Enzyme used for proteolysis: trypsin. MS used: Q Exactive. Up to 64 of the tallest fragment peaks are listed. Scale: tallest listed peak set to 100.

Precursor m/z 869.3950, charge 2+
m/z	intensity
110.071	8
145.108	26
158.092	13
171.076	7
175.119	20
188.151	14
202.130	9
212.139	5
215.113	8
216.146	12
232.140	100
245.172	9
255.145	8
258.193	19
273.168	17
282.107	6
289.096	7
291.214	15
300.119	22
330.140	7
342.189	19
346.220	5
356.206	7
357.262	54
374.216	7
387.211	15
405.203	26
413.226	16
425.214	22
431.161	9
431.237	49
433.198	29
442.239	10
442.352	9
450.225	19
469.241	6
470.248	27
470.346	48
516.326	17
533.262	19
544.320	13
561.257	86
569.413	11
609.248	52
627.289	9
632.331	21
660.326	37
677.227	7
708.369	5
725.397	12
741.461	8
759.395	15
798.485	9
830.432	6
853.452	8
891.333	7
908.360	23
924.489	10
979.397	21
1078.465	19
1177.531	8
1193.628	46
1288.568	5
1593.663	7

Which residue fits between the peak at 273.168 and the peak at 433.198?
The distance between the peaks is 160.030, which fits the residue mass of cysteine (C) with carbamidomethylation, 160.031.

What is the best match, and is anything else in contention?
(itraq4)-AGC(cam)QVVAPSDMMDGR 99%

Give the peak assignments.
mz,ion
145.108,intact tag
158.092,y1-NH3
175.119,y1
188.151,a1
215.113,y2-NH3
216.146,b1
232.140,y2
245.172,a2
273.168,b2
282.107,int. PSD-H2O
289.096,int. C(cam)Q
300.119,int. PSD
330.140,y3-NH3
405.203,a3
431.161,int. PSDM
433.198,b3
533.262,a4
561.257,b4
609.248,y5
632.331,a5
660.326,b5
677.227,int. PSDMMD
759.395,b6
830.432,b7
891.333,y8-NH3
908.360,y8
979.397,y9
1078.465,y10
1177.531,y11
1288.568,y12-NH3

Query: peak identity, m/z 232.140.
m/z 232.140 is y2: the last 2 residues (GR), charge 1+.

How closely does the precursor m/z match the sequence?
The calculated m/z is 869.3956, so the error is -0.7 ppm.

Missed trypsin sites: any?
Zero.

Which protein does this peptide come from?
Delta-aminolevulinic acid dehydratase (Alad, P10518), residues 160 to 174.